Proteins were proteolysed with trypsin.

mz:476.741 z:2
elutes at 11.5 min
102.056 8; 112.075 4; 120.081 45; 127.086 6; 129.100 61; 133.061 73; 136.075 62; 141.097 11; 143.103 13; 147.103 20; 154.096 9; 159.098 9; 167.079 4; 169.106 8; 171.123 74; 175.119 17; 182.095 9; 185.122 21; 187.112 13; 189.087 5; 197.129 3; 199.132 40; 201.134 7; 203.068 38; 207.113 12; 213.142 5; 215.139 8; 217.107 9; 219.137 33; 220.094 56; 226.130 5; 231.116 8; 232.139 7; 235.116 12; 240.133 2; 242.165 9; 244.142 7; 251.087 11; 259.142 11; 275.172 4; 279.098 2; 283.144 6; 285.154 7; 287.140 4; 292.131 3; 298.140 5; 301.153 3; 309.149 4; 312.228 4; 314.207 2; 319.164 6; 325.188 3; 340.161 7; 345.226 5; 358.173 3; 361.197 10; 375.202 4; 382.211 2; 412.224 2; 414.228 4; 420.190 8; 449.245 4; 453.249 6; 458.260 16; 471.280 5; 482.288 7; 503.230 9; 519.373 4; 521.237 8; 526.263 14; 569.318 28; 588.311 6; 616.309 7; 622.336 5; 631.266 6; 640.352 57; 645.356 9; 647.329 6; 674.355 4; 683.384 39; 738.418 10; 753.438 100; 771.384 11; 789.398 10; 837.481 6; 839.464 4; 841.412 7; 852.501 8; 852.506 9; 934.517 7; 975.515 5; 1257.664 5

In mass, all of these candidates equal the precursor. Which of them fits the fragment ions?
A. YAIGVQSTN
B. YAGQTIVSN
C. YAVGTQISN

B (YAGQTIVSN).

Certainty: confident, 99%
What each peak is: y1+ at 133.061, y2+ at 220.094, y3+ at 319.164, y8+ at 789.398, b3+ at 292.131, b4+ at 420.190, b5+ at 521.237, y2-NH3+ at 203.068, y3-H2O+ at 301.153, y4-H2O+ at 414.228, b5-H2O+ at 503.230, b6-H2O+ at 616.309, a2+ at 207.113, int. TIV at 314.207, int. AGQT at 358.173, imm. Y at 136.075